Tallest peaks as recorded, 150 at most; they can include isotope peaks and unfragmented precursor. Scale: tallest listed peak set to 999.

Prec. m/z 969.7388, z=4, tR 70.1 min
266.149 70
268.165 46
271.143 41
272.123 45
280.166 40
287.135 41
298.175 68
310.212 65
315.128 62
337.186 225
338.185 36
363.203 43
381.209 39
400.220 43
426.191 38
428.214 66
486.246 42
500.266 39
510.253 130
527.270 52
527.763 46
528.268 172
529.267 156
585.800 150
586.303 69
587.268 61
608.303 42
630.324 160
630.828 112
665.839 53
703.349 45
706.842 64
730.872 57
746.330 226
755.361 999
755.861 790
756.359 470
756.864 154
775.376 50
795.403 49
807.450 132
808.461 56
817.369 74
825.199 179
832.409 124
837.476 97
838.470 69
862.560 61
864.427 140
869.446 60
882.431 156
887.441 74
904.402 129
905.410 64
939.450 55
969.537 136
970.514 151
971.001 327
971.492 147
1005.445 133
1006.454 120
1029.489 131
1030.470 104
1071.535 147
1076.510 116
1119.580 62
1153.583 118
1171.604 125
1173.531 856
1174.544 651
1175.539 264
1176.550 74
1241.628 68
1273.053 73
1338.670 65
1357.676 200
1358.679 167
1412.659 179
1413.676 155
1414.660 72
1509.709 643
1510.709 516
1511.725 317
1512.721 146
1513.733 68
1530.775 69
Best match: GEGAITSSAITTVAAEAPVLPLSTEPPAAPATSAYTC[Carbamidomethyl]FR [90%]
Modifications: carbamidomethylation on C37 | Precursor mass error: -1.0 ppm | Backbone bonds with an ion: 11 of 38 | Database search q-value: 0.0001 | Protein: Zinc finger protein 687 (ZNF687, Q8N1G0) | Precursor neutral mass: 3874.926 Da | Residues the ladder does not order: G1-A4, T6-I10, T11-A17, P18-E25, P27-A29, P30-A31, Y35-R39
What each peak is: {"755.361": "y14^2+", "1173.531": "y10", "755.861": "y14^2+ isotope", "1174.544": "y10 isotope", "1509.709": "y14", "1510.709": "y14 isotope", "756.359": "y14^2+ 2nd isotope", "1511.725": "y14 2nd isotope", "1175.539": "y10 2nd isotope", "746.330": "y5", "337.186": "int. PPAA", "1412.659": "y13", "528.268": "int. PLSTE", "756.864": "y14^2+ 3rd isotope", "1071.535": "b12-H2O", "1512.721": "y14 3rd isotope", "1005.445": "y8", "904.402": "y7", "1006.454": "y8 isotope", "887.441": "b10", "1176.550": "y10 3rd isotope", "817.369": "y6", "266.149": "int. PPA", "1530.775": "b17", "298.175": "int. PLS", "1241.628": "b14-H2O", "428.214": "b5", "310.212": "int. PVL", "905.410": "y7 isotope", "706.842": "y13^2+", "315.128": "b4", "587.268": "y10^2+", "869.446": "b10-H2O", "268.165": "int. APV", "272.123": "int. AAE", "400.220": "a5", "287.135": "a4", "280.166": "int. PLS-H2O"}

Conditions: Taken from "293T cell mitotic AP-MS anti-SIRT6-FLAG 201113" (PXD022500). The biological material was derived from Homo sapiens. Paclitaxel-arrested 293T cells lysed, anti-FLAG immunoprecipitation, SDS-PAGE, in-gel tryptic digestion; nano-LC C18 120 min gradient, Q Exactive HF-X DDA, ion trap CID MS/MS; Sequest HT/Proteome Discoverer and SAINT scoring. Sample details: strain: HEK293T; material: cells; treatment: paclitaxel (mitotic arrest); time: mitosis; medium: DMEM with 10% fetal bovine serum; extract: anti-FLAG immunoprecipitation, in-gel digest. The peptides come from proteins digested with trypsin. Fragmentation was carried out by HCD.